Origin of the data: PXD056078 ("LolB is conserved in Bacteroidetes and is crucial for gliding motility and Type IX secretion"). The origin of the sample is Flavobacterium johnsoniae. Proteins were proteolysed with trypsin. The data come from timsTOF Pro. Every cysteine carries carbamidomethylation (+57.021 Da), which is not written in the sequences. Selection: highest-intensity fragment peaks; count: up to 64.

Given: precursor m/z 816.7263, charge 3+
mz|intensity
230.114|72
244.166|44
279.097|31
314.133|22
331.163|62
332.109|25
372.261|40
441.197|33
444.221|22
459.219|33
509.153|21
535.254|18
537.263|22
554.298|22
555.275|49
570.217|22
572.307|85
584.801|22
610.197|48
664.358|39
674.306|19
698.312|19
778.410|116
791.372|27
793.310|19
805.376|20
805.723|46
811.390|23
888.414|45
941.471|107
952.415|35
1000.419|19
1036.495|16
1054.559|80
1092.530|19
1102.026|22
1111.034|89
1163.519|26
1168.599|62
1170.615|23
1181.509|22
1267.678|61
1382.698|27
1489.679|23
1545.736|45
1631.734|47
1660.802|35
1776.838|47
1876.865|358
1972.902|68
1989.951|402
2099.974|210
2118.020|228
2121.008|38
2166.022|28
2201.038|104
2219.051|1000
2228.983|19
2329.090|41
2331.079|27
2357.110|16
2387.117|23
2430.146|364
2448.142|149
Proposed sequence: TQTQLTDDYDVNLYNYEKPK - almost certain
Modifications: none | Formula: C108H162N26O39 | Calculated mass: 2447.1492 Da | Explained intensity: 74% | Bonds covered: 16 of 19 | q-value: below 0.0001 | Species: Flavobacterium johnsoniae
Fragment annotation:
- y18, 2219.05
- y16, 1989.95
- y15, 1876.87
- y17, 2118.02
- y17-H2O, 2099.97
- y6, 778.41
- y7, 941.47
- y18-H2O, 2201.04
- b5, 572.31
- y8, 1054.56
- b2, 230.11
- y16-NH3, 1972.90
- b3, 331.16
- y9, 1168.60
- y10, 1267.68
- b5-NH3, 555.28
- y12, 1545.74
- y14^2+, 888.41
- y2, 244.17
- y19-H2O, 2329.09
- y3, 372.26
- y5, 664.36
- y13, 1660.80
- b4, 459.22
- internal DY, 279.10
- y11, 1382.70
- internal TDD, 332.11
- b13-H2O, 1489.68
- internal YNYE, 570.22
- b5-H2O, 554.30
- y9^2+, 584.80
- b10, 1181.51
- b3-NH3, 314.13
- internal DDYD, 509.15
- internal NYEK, 535.25